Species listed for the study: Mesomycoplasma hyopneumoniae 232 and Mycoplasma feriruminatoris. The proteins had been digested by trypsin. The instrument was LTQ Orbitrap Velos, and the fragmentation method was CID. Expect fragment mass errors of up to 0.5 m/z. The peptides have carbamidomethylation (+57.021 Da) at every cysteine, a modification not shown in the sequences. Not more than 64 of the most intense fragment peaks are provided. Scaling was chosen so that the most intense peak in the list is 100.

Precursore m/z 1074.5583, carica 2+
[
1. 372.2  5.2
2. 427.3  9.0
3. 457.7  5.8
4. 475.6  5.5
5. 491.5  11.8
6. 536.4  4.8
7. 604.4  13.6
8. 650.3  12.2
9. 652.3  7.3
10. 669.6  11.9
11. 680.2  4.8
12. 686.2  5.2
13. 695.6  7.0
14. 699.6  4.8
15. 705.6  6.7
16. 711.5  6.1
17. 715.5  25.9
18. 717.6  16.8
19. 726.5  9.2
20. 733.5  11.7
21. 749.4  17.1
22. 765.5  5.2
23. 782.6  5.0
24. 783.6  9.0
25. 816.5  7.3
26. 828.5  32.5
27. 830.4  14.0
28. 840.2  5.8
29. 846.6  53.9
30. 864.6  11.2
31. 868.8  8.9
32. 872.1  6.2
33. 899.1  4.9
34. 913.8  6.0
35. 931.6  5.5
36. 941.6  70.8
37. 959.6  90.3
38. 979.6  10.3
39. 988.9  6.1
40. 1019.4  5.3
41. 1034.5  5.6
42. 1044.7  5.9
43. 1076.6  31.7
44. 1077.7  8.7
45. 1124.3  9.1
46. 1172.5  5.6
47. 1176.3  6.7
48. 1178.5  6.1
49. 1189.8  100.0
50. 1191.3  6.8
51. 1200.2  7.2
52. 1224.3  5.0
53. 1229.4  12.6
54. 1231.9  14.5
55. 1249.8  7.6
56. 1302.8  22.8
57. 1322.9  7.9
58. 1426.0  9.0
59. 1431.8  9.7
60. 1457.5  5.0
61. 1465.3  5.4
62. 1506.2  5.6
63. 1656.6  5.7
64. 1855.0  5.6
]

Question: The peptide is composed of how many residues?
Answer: Length: 18 residues.

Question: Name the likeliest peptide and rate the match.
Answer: ITFEILEIIPDDVNQNFK [0.90]

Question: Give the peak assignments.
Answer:
b4	491.5
y4	536.4
b5	604.4
y5	650.3
y11^2	652.3
b6-H2O	699.6
b6	717.6
y6	749.4
b7-H2O	828.5
b7	846.6
y7	864.6
a8	931.6
b8-H2O	941.6
b8	959.6
y8	979.6
a9	1044.7
y9	1076.6
y9 isotope	1077.7
y10	1189.8
y11	1302.8
y12	1431.8
b16	1855.0

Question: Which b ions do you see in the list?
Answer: b4, b5, b6, b7, b8 and b16.

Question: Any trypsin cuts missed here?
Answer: It has none.

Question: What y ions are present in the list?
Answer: y4, y5, y6, y7, y8, y9, y10, y11 and y12.